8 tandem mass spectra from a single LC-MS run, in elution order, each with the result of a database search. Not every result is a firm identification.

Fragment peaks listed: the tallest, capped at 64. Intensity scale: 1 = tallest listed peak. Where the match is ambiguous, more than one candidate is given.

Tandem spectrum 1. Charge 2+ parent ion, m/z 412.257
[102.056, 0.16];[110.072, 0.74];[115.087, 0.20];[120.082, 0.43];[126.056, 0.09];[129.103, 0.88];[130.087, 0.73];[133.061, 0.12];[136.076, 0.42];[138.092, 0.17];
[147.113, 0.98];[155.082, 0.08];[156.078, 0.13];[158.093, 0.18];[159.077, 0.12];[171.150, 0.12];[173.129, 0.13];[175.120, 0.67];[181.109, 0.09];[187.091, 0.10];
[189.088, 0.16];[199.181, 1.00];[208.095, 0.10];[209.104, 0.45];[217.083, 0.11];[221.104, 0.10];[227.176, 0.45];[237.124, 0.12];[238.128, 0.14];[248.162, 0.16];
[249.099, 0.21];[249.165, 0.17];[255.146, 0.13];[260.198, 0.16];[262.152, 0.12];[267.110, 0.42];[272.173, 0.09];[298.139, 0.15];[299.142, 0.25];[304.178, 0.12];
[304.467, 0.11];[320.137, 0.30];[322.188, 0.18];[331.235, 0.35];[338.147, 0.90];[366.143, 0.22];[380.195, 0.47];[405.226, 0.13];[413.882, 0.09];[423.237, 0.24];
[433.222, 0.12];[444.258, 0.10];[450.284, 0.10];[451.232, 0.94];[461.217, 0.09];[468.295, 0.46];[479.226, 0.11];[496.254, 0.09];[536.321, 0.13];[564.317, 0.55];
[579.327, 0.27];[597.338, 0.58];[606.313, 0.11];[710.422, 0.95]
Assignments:
m/z 147.113: y1 +K
m/z 260.198: y2 +I
m/z 331.235: y3 +A
m/z 468.295: y4 +H
m/z 597.338: y5 +E
m/z 710.422: y6 +L
m/z 227.176: b2 +IL
m/z 564.317: b5 +EHA
m/z 129.103: y1-H2O
m/z 130.087: y1-NH3
m/z 450.284: y4-H2O
m/z 579.327: y5-H2O
m/z 199.181: a2
m/z 536.321: a5
m/z 320.137: internal EHA-H2O
m/z 322.188: internal HAI
m/z 338.147: internal EHA
m/z 380.195: internal LEH
m/z 451.232: internal LEHA
m/z 102.056: imm. E
m/z 110.072: imm. H
Likeliest peptide: ILEHAIK (99%)
Modified residues: none | Taxon: Dolichospermum flos-aquae

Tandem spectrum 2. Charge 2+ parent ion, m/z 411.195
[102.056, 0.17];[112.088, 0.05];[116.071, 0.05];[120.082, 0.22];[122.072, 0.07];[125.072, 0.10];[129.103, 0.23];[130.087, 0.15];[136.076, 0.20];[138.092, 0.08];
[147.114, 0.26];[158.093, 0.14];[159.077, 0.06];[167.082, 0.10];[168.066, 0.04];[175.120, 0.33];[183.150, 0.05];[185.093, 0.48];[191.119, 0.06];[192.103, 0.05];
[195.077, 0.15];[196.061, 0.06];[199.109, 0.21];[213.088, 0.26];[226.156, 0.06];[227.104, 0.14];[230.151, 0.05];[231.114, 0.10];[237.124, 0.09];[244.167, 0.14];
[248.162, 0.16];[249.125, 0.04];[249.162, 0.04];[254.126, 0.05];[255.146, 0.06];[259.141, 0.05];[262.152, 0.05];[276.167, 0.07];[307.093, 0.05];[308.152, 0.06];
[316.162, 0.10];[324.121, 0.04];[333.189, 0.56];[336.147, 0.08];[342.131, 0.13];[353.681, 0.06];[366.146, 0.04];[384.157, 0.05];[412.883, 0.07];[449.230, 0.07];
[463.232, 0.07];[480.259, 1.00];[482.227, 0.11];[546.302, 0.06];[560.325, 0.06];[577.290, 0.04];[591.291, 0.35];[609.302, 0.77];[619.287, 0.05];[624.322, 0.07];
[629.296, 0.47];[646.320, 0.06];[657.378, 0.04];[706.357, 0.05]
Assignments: -
Likeliest peptide: no confident match

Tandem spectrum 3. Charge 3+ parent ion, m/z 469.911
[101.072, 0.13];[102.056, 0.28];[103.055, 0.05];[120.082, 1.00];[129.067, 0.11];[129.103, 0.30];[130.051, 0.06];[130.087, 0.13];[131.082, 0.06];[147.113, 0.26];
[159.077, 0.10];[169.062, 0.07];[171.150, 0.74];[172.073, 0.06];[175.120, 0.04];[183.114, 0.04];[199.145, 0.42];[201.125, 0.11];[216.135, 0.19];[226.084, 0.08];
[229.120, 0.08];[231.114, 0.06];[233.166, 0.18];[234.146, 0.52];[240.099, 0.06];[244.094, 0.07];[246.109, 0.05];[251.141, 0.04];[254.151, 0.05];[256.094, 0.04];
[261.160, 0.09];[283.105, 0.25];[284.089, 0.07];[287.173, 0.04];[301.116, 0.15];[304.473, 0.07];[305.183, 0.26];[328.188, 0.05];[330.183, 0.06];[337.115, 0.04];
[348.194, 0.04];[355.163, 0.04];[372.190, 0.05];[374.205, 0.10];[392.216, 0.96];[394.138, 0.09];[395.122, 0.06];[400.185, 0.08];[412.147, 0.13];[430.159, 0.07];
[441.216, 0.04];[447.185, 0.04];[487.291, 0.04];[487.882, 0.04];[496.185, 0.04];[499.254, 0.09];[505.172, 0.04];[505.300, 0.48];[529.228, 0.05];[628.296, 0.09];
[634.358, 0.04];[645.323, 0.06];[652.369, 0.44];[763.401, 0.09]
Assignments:
m/z 147.113: y1 +K
m/z 234.146: y2 +S
m/z 305.183: y3 +A
m/z 392.216: y4 +S
m/z 505.300: y5 +I
m/z 652.369: y6 +F
m/z 199.145: b2 +VV
m/z 328.188: b3 +E
m/z 499.254: b5 +GN
m/z 628.296: b6 +E
m/z 129.103: y1-H2O
m/z 130.087: y1-NH3
m/z 216.135: y2-H2O
m/z 287.173: y3-H2O
m/z 374.205: y4-H2O
m/z 487.291: y5-H2O
m/z 634.358: y6-H2O
m/z 763.401: y7-NH3
m/z 171.150: a2
m/z 131.082: internal SA-CO
m/z 159.077: internal SA
m/z 172.073: internal GN
m/z 183.114: internal IS-H2O
m/z 201.125: internal IS
m/z 226.084: internal NE-H2O
m/z 229.120: internal VE
m/z 233.166: internal FI-CO
m/z 244.094: internal NE
m/z 246.109: internal SAS
m/z 261.160: internal FI
m/z 283.105: internal EGN-H2O
m/z 301.116: internal EGN
m/z 330.183: internal FIS-H2O
m/z 348.194: internal FIS
m/z 400.185: internal VEGN
m/z 430.159: internal EGNE
m/z 101.072: imm. Q
m/z 102.056: imm. E
m/z 120.082: imm. F
Likeliest peptide: VVEGNEQFISASK (99%)
Modified residues: none | Taxon: Bos taurus

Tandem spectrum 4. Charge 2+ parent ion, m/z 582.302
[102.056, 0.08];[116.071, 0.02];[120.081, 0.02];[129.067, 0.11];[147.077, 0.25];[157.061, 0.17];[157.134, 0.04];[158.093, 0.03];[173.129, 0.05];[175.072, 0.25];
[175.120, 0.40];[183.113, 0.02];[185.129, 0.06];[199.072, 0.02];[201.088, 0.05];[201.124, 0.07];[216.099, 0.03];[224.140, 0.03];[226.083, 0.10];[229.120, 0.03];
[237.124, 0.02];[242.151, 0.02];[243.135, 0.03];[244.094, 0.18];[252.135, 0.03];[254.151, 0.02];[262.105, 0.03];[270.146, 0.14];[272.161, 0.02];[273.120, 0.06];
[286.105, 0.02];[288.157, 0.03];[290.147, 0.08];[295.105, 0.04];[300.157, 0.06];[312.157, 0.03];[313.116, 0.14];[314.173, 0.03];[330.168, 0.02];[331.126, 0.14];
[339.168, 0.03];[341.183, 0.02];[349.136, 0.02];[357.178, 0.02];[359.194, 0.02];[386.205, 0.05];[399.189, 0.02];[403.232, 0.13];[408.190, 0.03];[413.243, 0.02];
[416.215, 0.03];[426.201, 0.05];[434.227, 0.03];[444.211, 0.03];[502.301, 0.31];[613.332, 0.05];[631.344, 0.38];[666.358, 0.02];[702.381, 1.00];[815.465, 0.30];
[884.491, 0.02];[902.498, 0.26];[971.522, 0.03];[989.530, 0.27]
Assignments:
m/z 175.120: y1 +R
m/z 290.147: y2 +D
m/z 403.232: y3 +I
m/z 502.301: y4 +V
m/z 631.344: y5 +E
m/z 702.381: y6 +A
m/z 815.465: y7 +L
m/z 902.498: y8 +S
m/z 989.530: y9 +S
m/z 175.072: b2 +SS
m/z 262.105: b3 +S
m/z 349.136: b4 +S
m/z 158.093: y1-NH3
m/z 273.120: y2-NH3
m/z 386.205: y3-NH3
m/z 613.332: y5-H2O
m/z 884.491: y8-H2O
m/z 971.522: y9-H2O
m/z 157.061: b2-H2O
m/z 244.094: b3-H2O
m/z 331.126: b4-H2O
m/z 444.211: b5-H2O
m/z 147.077: a2
m/z 157.134: internal LA-CO
m/z 173.129: internal SL-CO
m/z 183.113: internal SL-H2O
m/z 185.129: internal LA
m/z 201.088: internal AE
m/z 201.124: internal SL
m/z 229.120: internal EV
m/z 254.151: internal SLA-H2O
m/z 270.146: internal SSL-H2O
m/z 272.161: internal SLA
m/z 288.157: internal SSL
m/z 300.157: internal AEV
m/z 314.173: internal LAE
m/z 359.194: internal SSLA
m/z 413.243: internal LAEV
m/z 102.056: imm. E
Likeliest peptide: SSSSLAEVIDR (99%)
Modified residues: none | Taxon: Dolichospermum flos-aquae

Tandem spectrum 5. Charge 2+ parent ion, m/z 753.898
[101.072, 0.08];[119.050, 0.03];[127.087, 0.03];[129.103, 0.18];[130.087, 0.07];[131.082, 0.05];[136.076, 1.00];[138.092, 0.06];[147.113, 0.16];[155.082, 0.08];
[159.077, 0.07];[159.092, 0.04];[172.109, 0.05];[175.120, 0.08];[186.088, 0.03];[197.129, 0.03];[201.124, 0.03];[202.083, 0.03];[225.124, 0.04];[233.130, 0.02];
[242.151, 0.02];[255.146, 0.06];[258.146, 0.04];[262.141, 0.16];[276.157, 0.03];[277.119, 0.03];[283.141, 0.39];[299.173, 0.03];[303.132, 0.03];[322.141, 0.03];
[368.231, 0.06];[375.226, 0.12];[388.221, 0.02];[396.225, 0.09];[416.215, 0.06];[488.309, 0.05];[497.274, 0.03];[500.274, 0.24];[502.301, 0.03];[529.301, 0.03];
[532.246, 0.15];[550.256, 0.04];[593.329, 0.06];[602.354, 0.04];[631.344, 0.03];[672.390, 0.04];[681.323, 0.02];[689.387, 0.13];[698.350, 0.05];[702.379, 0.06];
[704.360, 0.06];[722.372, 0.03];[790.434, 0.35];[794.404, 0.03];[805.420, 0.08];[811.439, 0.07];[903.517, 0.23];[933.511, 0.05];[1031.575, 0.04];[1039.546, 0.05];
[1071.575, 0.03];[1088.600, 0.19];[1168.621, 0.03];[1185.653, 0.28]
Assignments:
m/z 175.120: y1 +R
m/z 502.301: y4 +VID
m/z 631.344: y5 +E
m/z 702.379: y6 +A
Likeliest peptide: KTNSSSSLAEVIDR (70%)

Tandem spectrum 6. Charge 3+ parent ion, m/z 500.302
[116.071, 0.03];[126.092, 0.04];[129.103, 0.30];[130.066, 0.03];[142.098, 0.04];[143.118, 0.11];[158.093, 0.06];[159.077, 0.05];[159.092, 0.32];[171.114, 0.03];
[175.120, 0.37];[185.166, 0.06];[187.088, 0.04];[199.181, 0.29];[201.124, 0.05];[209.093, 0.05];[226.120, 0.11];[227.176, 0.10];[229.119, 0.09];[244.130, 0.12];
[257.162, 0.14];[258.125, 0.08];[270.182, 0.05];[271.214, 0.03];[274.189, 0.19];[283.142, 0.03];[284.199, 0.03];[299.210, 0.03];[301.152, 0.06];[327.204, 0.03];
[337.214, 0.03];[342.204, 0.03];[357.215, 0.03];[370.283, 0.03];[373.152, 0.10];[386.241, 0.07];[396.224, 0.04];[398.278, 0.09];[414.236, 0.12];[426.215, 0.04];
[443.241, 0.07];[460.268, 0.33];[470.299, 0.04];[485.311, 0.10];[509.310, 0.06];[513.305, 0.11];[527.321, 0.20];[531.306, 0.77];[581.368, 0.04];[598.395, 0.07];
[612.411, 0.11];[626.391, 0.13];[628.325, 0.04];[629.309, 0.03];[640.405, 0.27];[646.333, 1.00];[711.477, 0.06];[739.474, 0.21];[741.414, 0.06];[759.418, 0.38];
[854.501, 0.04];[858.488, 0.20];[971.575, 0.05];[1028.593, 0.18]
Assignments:
m/z 175.120: y1 +R
m/z 274.189: y2 +V
m/z 460.268: y3 +W
m/z 531.306: y4 +A
m/z 646.333: y5 +D
m/z 759.418: y6 +I
m/z 858.488: y7 +V
m/z 971.575: y8 +I
m/z 1028.593: y9 +G
m/z 227.176: b2 +IL
m/z 342.204: b3 +D
m/z 470.299: b4 +K
m/z 527.321: b5 +G
m/z 640.405: b6 +I
m/z 739.474: b7 +V
m/z 158.093: y1-NH3
m/z 257.162: y2-NH3
m/z 443.241: y3-NH3
m/z 628.325: y5-H2O
m/z 629.309: y5-NH3
m/z 741.414: y6-H2O
m/z 509.310: b5-H2O
m/z 199.181: a2
m/z 612.411: a6
m/z 711.477: a7
m/z 143.118: internal GI-CO
m/z 171.114: internal GI
m/z 201.124: internal LD-CO
m/z 229.119: internal LD
m/z 244.130: internal DK
m/z 258.125: internal AW
m/z 270.182: internal GIV
m/z 299.210: internal KGI
m/z 301.152: internal DKG
m/z 357.215: internal LDK
m/z 373.152: internal DAW
m/z 398.278: internal KGIV
m/z 414.236: internal LDKG
m/z 159.092: imm. W
Likeliest peptide: ILDKGIVIDAWVR picked at isotope +1 (99%)
Modified residues: none | Taxon: Dolichospermum flos-aquae

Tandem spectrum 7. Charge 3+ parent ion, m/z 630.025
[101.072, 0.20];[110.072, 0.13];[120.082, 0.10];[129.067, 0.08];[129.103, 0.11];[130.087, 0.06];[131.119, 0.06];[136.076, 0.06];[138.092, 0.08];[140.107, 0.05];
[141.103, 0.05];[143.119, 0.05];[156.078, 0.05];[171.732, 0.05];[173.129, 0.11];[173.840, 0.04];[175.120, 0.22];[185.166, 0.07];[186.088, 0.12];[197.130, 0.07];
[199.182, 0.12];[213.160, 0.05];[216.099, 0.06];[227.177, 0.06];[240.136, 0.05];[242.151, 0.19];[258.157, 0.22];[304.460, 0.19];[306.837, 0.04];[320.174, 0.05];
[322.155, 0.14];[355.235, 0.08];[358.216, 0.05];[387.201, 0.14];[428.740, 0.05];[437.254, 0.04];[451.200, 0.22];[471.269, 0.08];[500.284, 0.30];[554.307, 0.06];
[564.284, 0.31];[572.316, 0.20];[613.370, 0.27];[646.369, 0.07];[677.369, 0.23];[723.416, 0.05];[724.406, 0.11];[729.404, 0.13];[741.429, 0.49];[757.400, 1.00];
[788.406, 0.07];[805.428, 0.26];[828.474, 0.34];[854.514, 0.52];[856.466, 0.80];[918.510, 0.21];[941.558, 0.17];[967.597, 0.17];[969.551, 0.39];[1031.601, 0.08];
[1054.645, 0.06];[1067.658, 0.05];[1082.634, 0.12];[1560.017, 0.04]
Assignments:
m/z 175.120: y1 +R
m/z 322.155: y2 +M(+15.99)
m/z 451.200: y3 +E
m/z 564.284: y4 +L
m/z 677.369: y5 +L
m/z 805.428: y6 +Q
m/z 918.510: y7 +L
m/z 1031.601: y8 +L
m/z 471.269: b5
m/z 572.316: b6 +T
m/z 757.400: b8 +GQ
m/z 856.466: b9 +V
m/z 428.740: b9++
m/z 969.551: b10 +L
m/z 1082.634: b11 +L
m/z 258.157: y2-CH4SO
m/z 387.201: y3-CH4SO
m/z 500.284: y4-CH4SO
m/z 613.370: y5-CH4SO
m/z 741.429: y6-CH4SO
m/z 788.406: y6-NH3
m/z 854.514: y7-CH4SO
m/z 967.597: y8-CH4SO
m/z 120.082: b2-NH3++
m/z 554.307: b6-H2O
m/z 729.404: a8
m/z 828.474: a9
m/z 941.558: a10
m/z 1054.645: a11
m/z 129.067: internal AG
m/z 185.166: internal VL-CO
m/z 186.088: internal GQ
m/z 199.182: internal LL-CO
m/z 213.160: internal VL
m/z 216.099: internal AGS
m/z 227.177: internal LL
m/z 242.151: internal LQ
m/z 355.235: internal LLQ
m/z 101.072: imm. Q
Likeliest peptide: RVAGSTGQVLLQLLEM(+15.99)R picked at isotope +1 (99%)
Modified residues: oxidation on M16 | Taxon: Dolichospermum flos-aquae

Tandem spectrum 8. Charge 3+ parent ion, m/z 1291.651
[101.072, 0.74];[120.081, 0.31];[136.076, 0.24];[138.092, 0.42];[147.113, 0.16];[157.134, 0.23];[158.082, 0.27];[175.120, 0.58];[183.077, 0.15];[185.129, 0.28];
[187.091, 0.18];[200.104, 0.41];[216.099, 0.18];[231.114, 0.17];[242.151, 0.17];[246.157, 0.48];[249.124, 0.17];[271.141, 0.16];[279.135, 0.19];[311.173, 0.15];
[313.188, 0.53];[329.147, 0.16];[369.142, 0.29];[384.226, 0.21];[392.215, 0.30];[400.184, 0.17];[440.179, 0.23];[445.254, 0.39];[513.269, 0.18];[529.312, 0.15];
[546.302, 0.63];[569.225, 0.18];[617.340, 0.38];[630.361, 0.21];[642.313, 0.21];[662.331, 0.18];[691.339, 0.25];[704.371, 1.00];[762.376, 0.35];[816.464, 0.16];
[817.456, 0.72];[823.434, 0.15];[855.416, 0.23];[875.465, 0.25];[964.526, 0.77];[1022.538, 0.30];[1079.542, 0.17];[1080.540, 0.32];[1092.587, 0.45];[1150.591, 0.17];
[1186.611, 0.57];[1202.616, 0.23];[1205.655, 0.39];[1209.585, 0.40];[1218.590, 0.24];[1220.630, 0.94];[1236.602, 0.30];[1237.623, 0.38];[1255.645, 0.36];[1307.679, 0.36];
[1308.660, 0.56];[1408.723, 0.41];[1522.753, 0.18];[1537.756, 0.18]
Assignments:
m/z 175.120: y1 +R
m/z 246.157: y2 +A
m/z 445.254: y4 +AQ
m/z 546.302: y5 +T
m/z 762.376: y7 +SE
m/z 875.465: y8 +L
m/z 1022.538: y9 +F
m/z 1150.591: y10 +Q
m/z 642.313: b11++
m/z 369.142: b3-NH3
m/z 440.179: b4-NH3
m/z 569.225: b5-NH3
m/z 101.072: a1
m/z 271.141: internal AQA
m/z 313.188: internal LQA
m/z 329.147: internal EQA
m/z 120.081: imm. F
m/z 136.076: imm. Y
Likeliest peptide: QEQAEKQAQELQAFYKDLQETSQQFLSETAQAR picked at isotope +1 (80%)

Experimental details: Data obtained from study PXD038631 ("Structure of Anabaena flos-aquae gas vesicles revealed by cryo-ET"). Sample organism: Dolichospermum flos-aquae 04-10. Cross-linking mass spectrometry of purified native gas vesicles from Anabaena flos-aquae, used to support a cryo-electron tomography structure of the gas vesicle shell. Two runs, one per cross-linker (BS3 or DSSO). Sample details: material: purified gas vesicles; treatment: cross-linker DSSO. Protease: trypsin. How were the spectra acquired? On Q Exactive HF, using HCD.